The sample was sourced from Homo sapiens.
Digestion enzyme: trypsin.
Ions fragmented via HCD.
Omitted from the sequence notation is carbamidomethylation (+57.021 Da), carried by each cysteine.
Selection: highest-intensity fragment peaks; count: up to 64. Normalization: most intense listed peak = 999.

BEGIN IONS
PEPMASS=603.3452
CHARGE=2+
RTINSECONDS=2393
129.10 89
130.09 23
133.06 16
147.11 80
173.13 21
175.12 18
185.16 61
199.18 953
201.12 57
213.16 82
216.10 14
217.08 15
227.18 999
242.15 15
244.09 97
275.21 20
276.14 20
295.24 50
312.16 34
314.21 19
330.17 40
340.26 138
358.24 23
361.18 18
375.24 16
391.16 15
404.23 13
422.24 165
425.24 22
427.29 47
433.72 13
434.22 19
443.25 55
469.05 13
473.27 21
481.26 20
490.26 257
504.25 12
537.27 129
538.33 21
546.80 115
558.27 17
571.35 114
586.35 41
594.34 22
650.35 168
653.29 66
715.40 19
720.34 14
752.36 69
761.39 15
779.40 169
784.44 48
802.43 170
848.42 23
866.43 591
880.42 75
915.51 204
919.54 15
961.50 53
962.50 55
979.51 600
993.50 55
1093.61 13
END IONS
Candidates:
#1 LLLSELDM(ox)KK (confidence 99%)
Modified residues: oxidation on M8; Chemical formula: C53H96N12O17S; Calculated monoisotopic mass: 1204.6737 Da; Matched intensity: 88%
Interpreted peaks:
ion	m/z
y(1)	147.11
y(2)	275.21
y(3)	422.24
y(4)	537.27
y(5)	650.35
y(6)	779.40
y(7)	866.43
y(7)^2+	433.72
y(8)	979.51
y(8)^2+	490.26
y(9)^2+	546.80
b(2)	227.18
b(3)	340.26
b(4)	427.29
b(7)	784.44
y(1)-18	129.10
y(1)-17	130.09
y(3)-64	358.24
y(3)-18	404.23
y(4)-64	473.27
y(5)-64	586.35
y(6)-64	715.40
y(6)-18	761.39
y(7)-64	802.43
y(7)-18	848.42
y(8)-64	915.51
y(8)-18	961.50
y(8)-18^2+	481.26
b(5)-18	538.33
a(2)	199.18
parent-64^2+	571.35
parent-18^2+	594.34
int(LS-28)	173.13
int(LS)	201.12
int(SE)	217.08
int(M(ox)K)	276.14
int(LSE-18)	312.16
int(LLS)	314.21
int(LSE)	330.17
int(DM(ox)K)	391.16
int(LLSE)	443.25
int(LDM(ox)K)	504.25
y(8)-18 13C	962.50